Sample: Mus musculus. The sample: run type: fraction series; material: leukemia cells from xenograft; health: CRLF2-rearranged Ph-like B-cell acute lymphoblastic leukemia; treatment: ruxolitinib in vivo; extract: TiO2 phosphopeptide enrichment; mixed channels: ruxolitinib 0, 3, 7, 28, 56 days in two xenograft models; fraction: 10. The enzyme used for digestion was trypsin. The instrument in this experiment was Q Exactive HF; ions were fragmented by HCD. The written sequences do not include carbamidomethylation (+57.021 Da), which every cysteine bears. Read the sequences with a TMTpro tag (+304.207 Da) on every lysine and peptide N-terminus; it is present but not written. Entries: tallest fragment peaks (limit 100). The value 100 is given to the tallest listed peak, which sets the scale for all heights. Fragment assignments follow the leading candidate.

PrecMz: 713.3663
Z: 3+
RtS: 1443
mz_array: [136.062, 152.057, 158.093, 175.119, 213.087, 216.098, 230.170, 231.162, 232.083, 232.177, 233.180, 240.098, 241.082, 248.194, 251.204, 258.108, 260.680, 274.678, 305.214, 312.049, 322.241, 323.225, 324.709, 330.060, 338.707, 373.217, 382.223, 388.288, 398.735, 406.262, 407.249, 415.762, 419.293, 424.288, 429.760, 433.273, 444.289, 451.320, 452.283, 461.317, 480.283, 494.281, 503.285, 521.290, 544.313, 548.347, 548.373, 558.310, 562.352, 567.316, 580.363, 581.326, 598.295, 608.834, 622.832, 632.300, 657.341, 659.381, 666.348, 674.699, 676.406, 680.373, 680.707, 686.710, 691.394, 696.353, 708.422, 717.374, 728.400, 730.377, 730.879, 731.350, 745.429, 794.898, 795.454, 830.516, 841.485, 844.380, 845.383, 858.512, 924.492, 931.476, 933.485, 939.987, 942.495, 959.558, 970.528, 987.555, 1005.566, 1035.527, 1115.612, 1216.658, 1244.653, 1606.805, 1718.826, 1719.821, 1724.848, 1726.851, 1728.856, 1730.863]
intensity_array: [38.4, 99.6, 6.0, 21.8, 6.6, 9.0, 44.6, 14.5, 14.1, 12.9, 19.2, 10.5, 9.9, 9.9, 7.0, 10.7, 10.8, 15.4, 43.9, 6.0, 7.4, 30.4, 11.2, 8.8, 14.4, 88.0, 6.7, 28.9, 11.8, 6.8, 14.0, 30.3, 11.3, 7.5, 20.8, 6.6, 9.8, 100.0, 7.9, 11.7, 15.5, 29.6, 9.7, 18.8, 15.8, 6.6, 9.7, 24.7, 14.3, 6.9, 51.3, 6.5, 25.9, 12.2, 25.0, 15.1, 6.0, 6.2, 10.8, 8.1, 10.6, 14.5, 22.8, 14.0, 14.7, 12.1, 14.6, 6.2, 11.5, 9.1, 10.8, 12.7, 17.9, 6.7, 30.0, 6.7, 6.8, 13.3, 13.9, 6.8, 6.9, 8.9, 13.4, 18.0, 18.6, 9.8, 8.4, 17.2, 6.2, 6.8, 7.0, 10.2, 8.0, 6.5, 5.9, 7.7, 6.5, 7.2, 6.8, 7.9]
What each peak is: 451.320 y1 +K; 745.429 y3 +LT[+79.9663]; 373.217 y3(2+); 858.512 y4 +L; 429.760 y4(2+); 987.555 y5 +E; 494.281 y5(2+); 1115.612 y6 +Q; 558.310 y6(2+); 406.262 b1 +T; 728.400 y3-NH3; 841.485 y4-NH3; 970.528 y5-NH3; 680.707 precursor-H3PO4(3+)
Hits:
1. TTCPVCQELLT[+79.9663]K - 35%
2. something unlisted - 65%
Neutral mass: 2137.077 Da